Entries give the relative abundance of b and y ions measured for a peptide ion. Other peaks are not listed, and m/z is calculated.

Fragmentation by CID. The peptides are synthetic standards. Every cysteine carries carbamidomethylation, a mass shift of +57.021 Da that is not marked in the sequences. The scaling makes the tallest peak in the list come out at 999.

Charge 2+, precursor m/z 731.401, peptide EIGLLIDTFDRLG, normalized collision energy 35
243.134 70 b2
300.155 40 b3
345.224 90 y3
413.239 150 b4
460.251 140 y4
525.285 40 y9(2+)
526.324 270 b5
581.827 60 y10(2+)
607.320 250 y5
610.338 110 y11(2+)
637.343 719 b11(2+)
639.408 290 b6
666.880 40 y12(2+)
693.885 789 b12(2+)
708.367 320 y6
754.435 60 b7
823.394 999 y7
855.482 80 b8
936.479 869 y8
1002.551 70 b9
1049.563 609 y9
1117.578 60 b10
1162.647 30 y10
1219.668 160 y11
1273.679 140 b11

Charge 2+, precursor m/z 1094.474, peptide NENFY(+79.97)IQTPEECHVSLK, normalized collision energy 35
347.229 110 y3
358.136 40 b3
446.297 40 y4
505.204 250 b4
583.356 100 y5
600.290 30 y10(2+)
720.861 60 y12(2+)
743.387 220 y6
748.234 400 b5
842.376 60 y13(2+)
861.318 460 b6
871.829 10 b13(2+)
872.429 210 y7
915.910 220 y14(2+)
921.364 40 b14(2+)
964.880 130 b15(2+)
972.932 490 y15(2+)
989.376 400 b7
1001.472 100 y8
1021.422 80 b16(2+)
1037.453 240 y16(2+)
1098.525 250 y9
1187.477 20 b9
1199.573 999 y10
1316.520 40 b10
1327.631 380 y11
1440.715 539 y12
1445.562 80 b11
1605.593 20 b12
1683.745 160 y13
1742.652 40 b13
1830.813 40 y14
1841.720 140 b14
1928.752 10 b15

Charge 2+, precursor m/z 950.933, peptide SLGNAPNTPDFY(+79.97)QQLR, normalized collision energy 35
288.203 10 y2
372.188 20 b4
416.262 40 y3
443.225 160 b5
540.278 20 b6
544.320 90 y4
573.753 30 y8(2+)
654.321 60 b7
681.298 30 y10(2+)
729.824 999 y11(2+)
755.368 180 b8
765.343 370 y12(2+)
787.350 150 y5
822.364 80 y13(2+)
850.875 410 y14(2+)
852.421 70 b9
907.417 120 y15(2+)
934.418 310 y6
967.448 40 b10
1049.445 50 y7
1114.516 40 b11
1146.498 929 y8
1247.546 220 y9
1357.546 50 b12
1361.589 80 y10
1458.641 859 y11
1485.605 20 b13
1529.678 40 y12
1613.663 30 b14
1726.747 40 b15

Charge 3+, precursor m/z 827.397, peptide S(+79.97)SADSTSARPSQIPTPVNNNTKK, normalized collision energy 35
326.075 30 b3
409.230 10 y7(2+)
441.102 40 b4
457.756 340 y8(2+)
472.179 10 b9(2+)
490.298 20 y4
508.280 20 y9(2+)
520.706 10 b10(2+)
528.134 20 b5
556.807 599 y10(2+)
564.222 40 b11(2+)
604.341 90 y5
613.349 140 y11(2+)
628.251 100 b12(2+)
629.181 30 b6
677.378 30 y12(2+)
684.793 260 b13(2+)
716.213 20 b7
718.384 120 y6
720.894 60 y13(2+)
733.320 50 b14(2+)
769.420 390 y14(2+)
783.843 70 b15(2+)
787.251 60 b8
817.453 20 y7
847.471 120 y15(2+)
882.989 160 y16(2+)
914.505 450 y8
926.505 290 y17(2+)
938.925 20 b18(2+)
943.352 150 b9
977.029 250 y18(2+)
995.947 20 b19(2+)
1015.553 80 y9
1020.545 290 y19(2+)
1040.404 10 b10
1078.059 480 y20(2+)
1103.492 20 b21(2+)
1112.606 999 y10
1113.577 480 y21(2+)
1127.437 20 b11
1167.540 20 b22(2+)
1225.690 30 y11
1255.495 80 b12
1368.579 260 b13
1566.680 10 b15

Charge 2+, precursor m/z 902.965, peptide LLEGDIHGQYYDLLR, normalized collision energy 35
288.203 20 y2
356.218 20 b3
401.287 180 y3
482.248 30 b9(2+)
514.264 10 y8(2+)
516.314 60 y4
528.266 110 b5
582.793 170 y9(2+)
639.336 180 y10(2+)
641.350 60 b6
645.312 10 b11(2+)
679.377 120 y5
696.849 20 y11(2+)
702.825 30 b12(2+)
725.360 290 y12(2+)
759.367 20 b13(2+)
778.409 350 b7
789.881 210 y13(2+)
815.909 10 b14(2+)
835.431 90 b8
842.441 270 y6
846.423 140 y14(2+)
963.489 130 b9
970.499 100 y7
1027.521 999 y8
1126.553 100 b10
1164.580 799 y9
1277.664 220 y10
1289.616 60 b11
1392.691 30 y11
1404.643 180 b12
1449.712 50 y12
1517.727 40 b13
1578.755 40 y13
1630.811 90 b14

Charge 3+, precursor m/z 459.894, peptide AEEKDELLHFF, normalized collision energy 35
166.086 200 y1
201.087 130 b2
287.129 30 b5(2+)
313.155 140 y2
330.130 20 b3
338.694 30 y5(2+)
351.651 30 b6(2+)
403.216 40 y6(2+)
408.193 80 b7(2+)
450.214 360 y3
524.777 50 y8(2+)
533.264 140 b9(2+)
563.298 200 y4
573.251 30 b5
589.298 999 y9(2+)
653.819 150 y10(2+)
676.382 50 y5
702.294 70 b6
805.424 20 y6
815.378 20 b7

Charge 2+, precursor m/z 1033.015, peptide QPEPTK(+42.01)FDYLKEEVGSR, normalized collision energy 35
319.172 70 y3
355.161 20 b3
418.241 220 y4
540.788 10 y9(2+)
547.283 310 y5
553.262 70 b5
631.309 170 b10(2+)
671.836 30 y11(2+)
676.326 350 y6
695.356 10 b11(2+)
723.367 20 b6
756.888 120 y12(2+)
759.877 60 b12(2+)
804.421 210 y7
807.412 20 y13(2+)
824.399 40 b13(2+)
855.938 639 y14(2+)
870.436 40 b7
873.933 10 b14(2+)
902.444 80 b15(2+)
917.505 90 y8
920.460 629 y15(2+)
945.960 50 b16(2+)
968.986 480 y16(2+)
985.463 80 b8
1080.568 999 y9
1148.526 10 b9
1195.595 230 y10
1261.610 20 b10
1342.664 270 y11
1389.705 20 b11
1512.769 50 y12
1518.747 20 b12
1613.817 20 y13
1647.790 10 b13
1710.870 30 y14
1746.859 20 b14
1839.912 10 y15

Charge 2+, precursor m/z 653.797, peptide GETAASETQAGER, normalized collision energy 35
288.119 70 b3
304.162 60 y2
331.167 30 y6(2+)
359.156 80 b4
361.183 280 y3
430.193 260 b5
432.220 370 y4
474.723 20 y9(2+)
510.241 30 y10(2+)
517.225 110 b6
560.279 480 y5
625.286 20 y12(2+)
646.268 120 b7
661.326 500 y6
747.316 120 b8
790.369 350 y7
875.374 210 b9
877.401 999 y8
946.411 210 b10
948.438 460 y9
1003.433 70 b11
1019.475 120 y10
1120.523 30 y11
1132.475 110 b12

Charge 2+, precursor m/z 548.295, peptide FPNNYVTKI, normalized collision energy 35
230.660 110 y4(2+)
245.128 50 b2
260.197 80 y2
359.171 20 b3
361.245 120 y3
426.235 30 y7(2+)
460.313 70 y4
473.214 100 b4
474.761 999 y8(2+)
482.748 70 b8(2+)
623.376 60 y5
636.278 50 b5
735.346 180 b6
737.419 70 y6
836.394 210 b7
851.462 230 y7
948.515 60 y8
964.489 100 b8

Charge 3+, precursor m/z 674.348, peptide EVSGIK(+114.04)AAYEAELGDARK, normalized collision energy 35
229.118 14 b2
330.195 55 y6(2+)
374.251 123 y3
430.235 55 y8(2+)
486.256 27 b5
489.278 41 y4
494.757 27 y9(2+)
546.299 205 y5
576.288 68 y10(2+)
611.807 137 y11(2+)
617.309 27 b11(2+)
647.325 561 y12(2+)
659.383 82 y6
728.394 14 b6
768.394 999 y13(2+)
788.426 55 y7
824.397 27 b15(2+)
824.936 82 y14(2+)
853.447 260 y15(2+)
859.463 41 y8
896.963 479 y16(2+)
937.966 82 b17(2+)
1162.574 14 b10

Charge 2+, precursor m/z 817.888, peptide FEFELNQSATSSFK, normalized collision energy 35
277.118 230 b2
294.181 60 y2
381.213 120 y3
424.187 130 b3
468.245 250 y4
541.777 30 y10(2+)
553.229 180 b4
569.293 310 y5
606.299 10 y11(2+)
640.330 240 y6
666.313 250 b5
679.833 819 y12(2+)
727.362 659 y7
744.354 50 y13(2+)
780.356 130 b6
855.421 320 y8
908.415 220 b7
969.464 999 y9
995.447 110 b8
1066.484 100 b9
1082.548 529 y10
1167.532 110 b10
1211.590 370 y11
1254.564 60 b11
1341.596 60 b12
1358.659 260 y12
1488.664 50 b13